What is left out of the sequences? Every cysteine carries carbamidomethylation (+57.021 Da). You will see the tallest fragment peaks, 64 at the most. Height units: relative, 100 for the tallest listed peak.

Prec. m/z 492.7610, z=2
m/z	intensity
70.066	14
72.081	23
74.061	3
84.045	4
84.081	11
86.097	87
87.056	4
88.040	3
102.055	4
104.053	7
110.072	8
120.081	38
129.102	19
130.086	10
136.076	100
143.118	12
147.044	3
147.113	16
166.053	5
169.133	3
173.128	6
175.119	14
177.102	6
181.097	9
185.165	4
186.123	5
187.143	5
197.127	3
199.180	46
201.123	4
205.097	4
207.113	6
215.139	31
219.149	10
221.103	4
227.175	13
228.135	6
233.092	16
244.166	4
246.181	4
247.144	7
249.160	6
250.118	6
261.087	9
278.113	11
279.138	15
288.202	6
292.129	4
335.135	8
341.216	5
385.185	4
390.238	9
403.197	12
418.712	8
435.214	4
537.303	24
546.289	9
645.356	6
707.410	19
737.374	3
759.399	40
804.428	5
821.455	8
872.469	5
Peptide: YNGIFGSVK, probability 0.99
Chemical formula: C46H69N11O13
Calculated monoisotopic mass: 983.5076 Da
Cleavages seen: 7 of 8
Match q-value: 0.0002
Neutral mass: 983.507 Da
Order not fixed by the main ion series: G6-S7
What each peak is: 72.081 Imm-V, 84.081 Imm-K-NH3, 86.097 Imm-L/I, 87.056 Imm-N, 120.081 Imm-F, 129.102 y1-H2O, 130.086 y1-NH3, 136.076 Imm-Y, 147.113 y1, 177.102 internal FG-CO, 205.097 internal FG, 246.181 y2, 250.118 a2, 261.087 b2-NH3, 278.113 b2, 292.129 internal FGS, 335.135 b3, 390.238 y4, 537.303 y5, 707.410 y7, 804.428 y8-NH3, 821.455 y8

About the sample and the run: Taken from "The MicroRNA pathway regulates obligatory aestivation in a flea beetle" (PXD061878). Derived from Psylliodes chrysocephalus. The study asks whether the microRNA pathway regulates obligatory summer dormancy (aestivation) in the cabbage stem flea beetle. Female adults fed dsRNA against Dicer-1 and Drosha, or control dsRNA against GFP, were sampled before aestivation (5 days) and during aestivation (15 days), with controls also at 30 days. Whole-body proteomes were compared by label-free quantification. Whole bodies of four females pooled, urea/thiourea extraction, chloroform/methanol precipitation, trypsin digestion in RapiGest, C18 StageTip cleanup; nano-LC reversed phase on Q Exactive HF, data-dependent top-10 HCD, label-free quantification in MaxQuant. Proteolytic enzyme: trypsin. Fragmentation used: HCD.